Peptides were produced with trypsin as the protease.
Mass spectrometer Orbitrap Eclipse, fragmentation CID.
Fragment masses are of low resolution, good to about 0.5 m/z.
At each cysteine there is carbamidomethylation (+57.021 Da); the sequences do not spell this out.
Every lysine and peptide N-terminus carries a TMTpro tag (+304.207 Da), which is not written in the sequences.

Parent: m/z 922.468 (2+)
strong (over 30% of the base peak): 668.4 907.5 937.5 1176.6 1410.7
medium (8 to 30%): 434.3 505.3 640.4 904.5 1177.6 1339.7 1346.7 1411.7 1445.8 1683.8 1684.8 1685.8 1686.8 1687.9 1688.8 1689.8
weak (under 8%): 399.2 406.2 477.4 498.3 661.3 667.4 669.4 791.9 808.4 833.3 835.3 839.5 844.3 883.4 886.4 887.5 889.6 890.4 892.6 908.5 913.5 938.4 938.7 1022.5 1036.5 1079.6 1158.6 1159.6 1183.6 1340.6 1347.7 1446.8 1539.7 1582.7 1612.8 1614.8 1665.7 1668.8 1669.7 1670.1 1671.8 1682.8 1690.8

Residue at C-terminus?
That is arginine (R).

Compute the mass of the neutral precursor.
Multiplying (m/z − 1.00728) by 2 gives a neutral mass of 1842.921 Da.

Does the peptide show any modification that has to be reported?
No, there is none to report.

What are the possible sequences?
  EAYPGDVFYVHSR, 0.99

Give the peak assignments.
399.2 y3 | 498.3 y4 | 661.3 y5 | 808.4 y6 | 907.5 y7 | 1022.5 y8 | 1079.6 y9 | 1176.6 y10 | 1339.7 y11 | 1410.7 y12 | 434.3 b1 | 505.3 b2 | 668.4 b3 | 937.5 b6 | 1036.5 b7 | 1183.6 b8 | 1346.7 b9 | 1445.8 b10 | 1582.7 b11 | 791.9 b11++ | 1669.7 b12 | 890.4 y7-NH3 | 1158.6 y10-H2O | 1159.6 y10-NH3 | 406.2 a1 | 477.4 a2 | 640.4 a3 | 913.5 prec-H2O++ | 669.4 b3 M+1 | 908.5 y7 M+1 | 938.4 b6 M+1 | 1177.6 y10 M+1 | 1340.6 y11 M+1 | 1347.7 b9 M+1 | 1411.7 y12 M+1 | 1446.8 b10 M+1

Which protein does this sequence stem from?
ATP synthase subunit alpha (atpA, A0A291QG55), residues 296 to 308.